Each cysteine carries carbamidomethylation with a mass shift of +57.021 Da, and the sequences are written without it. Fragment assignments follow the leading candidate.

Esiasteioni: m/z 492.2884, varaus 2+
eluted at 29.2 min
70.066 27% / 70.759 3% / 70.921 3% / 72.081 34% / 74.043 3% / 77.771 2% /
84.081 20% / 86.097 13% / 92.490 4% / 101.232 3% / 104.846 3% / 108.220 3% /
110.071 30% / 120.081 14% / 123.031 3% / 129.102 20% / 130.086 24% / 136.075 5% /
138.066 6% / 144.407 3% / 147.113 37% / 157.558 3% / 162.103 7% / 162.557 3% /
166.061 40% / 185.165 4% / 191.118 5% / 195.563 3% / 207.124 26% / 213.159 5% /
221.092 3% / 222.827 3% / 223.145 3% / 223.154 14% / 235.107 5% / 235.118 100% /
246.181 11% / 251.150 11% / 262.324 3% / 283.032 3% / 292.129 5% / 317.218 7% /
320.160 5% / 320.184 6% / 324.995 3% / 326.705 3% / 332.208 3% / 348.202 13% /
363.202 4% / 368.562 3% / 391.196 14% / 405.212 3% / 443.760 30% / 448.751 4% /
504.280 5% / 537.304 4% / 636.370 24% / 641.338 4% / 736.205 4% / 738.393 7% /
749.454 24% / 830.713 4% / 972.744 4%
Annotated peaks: 147.113 (y1+), 246.181 (y2+), 317.218 (y3+), 537.304 (y5+), 636.370 (y6+), 749.454 (y7+), 443.760 (y8++), 235.118 (b2+), 348.202 (b3+), 738.393 (b7+), 129.102 (y1-H2O+), 130.086 (y1-NH3+), 207.124 (a2+), 185.165 (int(IV-CO)), 213.159 (int(IV)), 221.092 (int(GY)), 223.154 (int(HI-CO)), 235.107 (int(YA)), 251.150 (int(HI)), 292.129 (int(GYA)), 320.160 (int(VGY)), 391.196 (int(VGYA)), 70.066 (imm(P)), 72.081 (imm(V)), 84.081 (imm(K-NH3)), 86.097 (imm(L/I)), 110.071 (imm(H)), 136.075 (imm(Y))
First choice: PHIVGYAVK - 0.99
Modifications: none | Molecular formula: C47H74N12O11 | Theoretical neutral mass: 982.5600 Da | Precursor mass error: +2.3 ppm | Share of listed intensity explained: 75% | Backbone bonds with an ion: 7 of 8 | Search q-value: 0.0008 | Protein: Thiol methyltransferase 1A (TMT1A, A0A671XVH7)

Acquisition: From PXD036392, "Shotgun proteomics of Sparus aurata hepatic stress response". Sampled organism(s): Sparus aurata. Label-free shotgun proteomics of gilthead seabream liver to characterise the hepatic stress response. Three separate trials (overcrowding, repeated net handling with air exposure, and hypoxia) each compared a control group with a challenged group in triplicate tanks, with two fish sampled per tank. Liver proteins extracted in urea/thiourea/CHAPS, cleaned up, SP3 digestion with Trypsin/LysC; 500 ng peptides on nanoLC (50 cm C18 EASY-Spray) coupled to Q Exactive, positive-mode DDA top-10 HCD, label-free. Protease for the digest: trypsin. Data acquired on Q Exactive.